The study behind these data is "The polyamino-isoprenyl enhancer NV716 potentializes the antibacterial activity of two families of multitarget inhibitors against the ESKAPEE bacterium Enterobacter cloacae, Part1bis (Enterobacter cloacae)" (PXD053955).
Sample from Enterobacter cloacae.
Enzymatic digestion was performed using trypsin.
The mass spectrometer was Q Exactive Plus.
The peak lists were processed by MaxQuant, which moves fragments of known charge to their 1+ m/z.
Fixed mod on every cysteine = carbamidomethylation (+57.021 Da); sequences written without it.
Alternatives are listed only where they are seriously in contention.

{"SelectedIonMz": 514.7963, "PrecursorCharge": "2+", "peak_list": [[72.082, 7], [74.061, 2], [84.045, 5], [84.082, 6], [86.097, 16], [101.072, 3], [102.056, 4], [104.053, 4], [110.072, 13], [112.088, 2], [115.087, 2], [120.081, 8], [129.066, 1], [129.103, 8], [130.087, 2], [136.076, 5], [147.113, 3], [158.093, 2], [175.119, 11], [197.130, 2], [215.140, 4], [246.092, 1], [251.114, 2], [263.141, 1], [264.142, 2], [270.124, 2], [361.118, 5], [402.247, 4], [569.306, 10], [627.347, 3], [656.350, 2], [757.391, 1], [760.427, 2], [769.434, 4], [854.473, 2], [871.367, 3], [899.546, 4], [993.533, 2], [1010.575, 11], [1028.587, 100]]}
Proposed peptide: EILRDQVR
Assignment confidence: highly likely, 85%
Modifications: none | Backbone bonds with an ion: 3 of 7 | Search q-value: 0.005 | Observed mass: 1027.578 Da | Order taken from the database: I2-D5, Q6-V7
Explained peaks:
y1	175.119
y3	402.247
y7	899.546
b5	627.347
b7	854.473
y1-NH3	158.093
y5-NH3	656.350
y6-NH3	769.434
a1	102.056
a2	215.140
precursor	1028.587
Imm-V	72.082
Imm-E-H2O	84.045
Imm-L/I	86.097
Imm-Q	101.072
Imm-R-NH3	112.088